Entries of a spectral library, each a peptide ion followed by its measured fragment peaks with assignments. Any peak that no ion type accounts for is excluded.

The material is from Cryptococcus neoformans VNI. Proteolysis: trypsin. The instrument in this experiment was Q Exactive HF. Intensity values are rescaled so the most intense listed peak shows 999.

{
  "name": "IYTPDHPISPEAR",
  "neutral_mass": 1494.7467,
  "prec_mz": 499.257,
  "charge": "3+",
  "mass": [86.097, 249.161, 136.076, 610.309, 277.156, 246.157, 559.784, 769.422, 451.195, 350.147, 559.285, 110.072, 453.745, 70.066, 385.215, 682.833, 175.120, 378.202, 472.252, 84.045, 691.843, 265.120, 253.094, 550.781, 183.150, 672.370, 237.124, 211.145, 74.061, 601.805, 199.109, 601.308, 171.114, 511.258, 296.125, 444.741, 314.135],
  "I": [999, 522, 376, 255, 190, 158, 114, 107, 81, 79, 70, 64, 59, 57, 44, 38, 37, 36, 36, 33, 28, 27, 27, 26, 22, 18, 18, 17, 14, 14, 13, 12, 12, 12, 12, 11, 10],
  "label": ["imm. L/I", "a2", "imm. Y", "y11^2", "b2", "y2", "y10^2", "y7", "TPDH internal", "PDH internal", "y5", "imm. H", "y8^2", "imm. P", "y7^2", "y12-18^2", "y1", "b3", "y4", "imm. E-18", "y12^2", "YT internal", "DH internal", "y10-18^2", "PI-28 internal", "y6", "YT-28 internal", "PI internal", "imm. T", "y11-18^2 iso1", "TP internal", "y11-18^2", "TP-28 internal", "y9^2", "TPD-18 internal", "y8-18^2", "TPD internal"]
}
Assignment confidence: very strong, 99%

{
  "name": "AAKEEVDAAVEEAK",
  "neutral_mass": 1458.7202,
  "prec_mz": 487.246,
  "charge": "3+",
  "mass": [72.082, 575.304, 476.235, 129.103, 646.340, 115.087, 171.113, 529.263, 143.082, 218.150, 347.193, 743.356, 187.072, 200.140, 84.082, 143.118, 407.701, 102.055, 147.113, 88.040, 372.183, 242.150, 329.183, 288.155, 628.331, 717.380, 201.124, 358.160, 330.130, 215.103, 159.077, 357.175],
  "I": [999, 390, 299, 218, 191, 167, 144, 142, 142, 121, 85, 84, 83, 73, 68, 66, 64, 62, 54, 47, 45, 44, 42, 40, 39, 39, 37, 37, 29, 27, 26, 25],
  "label": ["imm. V", "y5", "y4", "y1-18", "y6", "a2", "AV internal", "b5", "b2", "y2", "y3", "b7", "DA internal", "y2-18", "imm. K-17", "AV-28 internal", "b8^2", "imm. E", "y1", "imm. D", "b7^2", "AAV internal", "y3-18", "y5^2", "b6", "y7", "y2-17", "EEV internal", "EEA internal", "VD internal", "DA-28 internal", "VDAA internal"]
}
Assignment confidence: very strong, 99%